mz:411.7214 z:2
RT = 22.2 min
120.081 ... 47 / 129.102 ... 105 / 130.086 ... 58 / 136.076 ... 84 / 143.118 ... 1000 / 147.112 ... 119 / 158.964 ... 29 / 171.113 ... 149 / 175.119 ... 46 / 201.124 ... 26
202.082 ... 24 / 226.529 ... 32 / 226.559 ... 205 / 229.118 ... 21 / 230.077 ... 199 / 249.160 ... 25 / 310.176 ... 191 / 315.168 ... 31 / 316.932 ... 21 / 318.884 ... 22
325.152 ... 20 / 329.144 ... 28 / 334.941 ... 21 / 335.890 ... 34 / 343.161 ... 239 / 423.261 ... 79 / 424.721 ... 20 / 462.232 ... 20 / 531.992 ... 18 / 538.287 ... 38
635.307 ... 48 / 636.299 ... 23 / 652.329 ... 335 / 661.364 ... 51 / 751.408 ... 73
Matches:
* AVNDLYK, 0.99
Modifications: none
Formula: C37H59N9O12
Theoretical neutral mass: 821.4283 Da
Error: -0.1 ppm
Explained intensity: 79%
Cleavages seen: 5 of 6
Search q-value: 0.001
Order not shown by the fragments: A1-V2
Labelled peaks: 143.118 a2; 652.329 y5; 343.161 internal NDL; 230.077 internal ND; 310.176 y2; 171.113 b2; 147.112 y1; 129.102 y1-H2O; 136.076 imm. Y; 423.261 y3; 130.086 y1-NH3; 635.307 y5-NH3; 538.287 y4; 329.144 internal VND; 201.124 internal DL-CO; 202.082 internal ND-CO; 229.118 internal DL

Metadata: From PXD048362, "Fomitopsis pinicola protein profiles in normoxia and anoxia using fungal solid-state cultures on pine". Sample origin: Fomitopsis pinicola. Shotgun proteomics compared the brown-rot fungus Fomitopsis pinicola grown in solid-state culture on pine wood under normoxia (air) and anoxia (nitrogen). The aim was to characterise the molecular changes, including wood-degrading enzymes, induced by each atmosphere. Proteolytic enzyme: trypsin. Acquisition instrument: Orbitrap Exploris 480.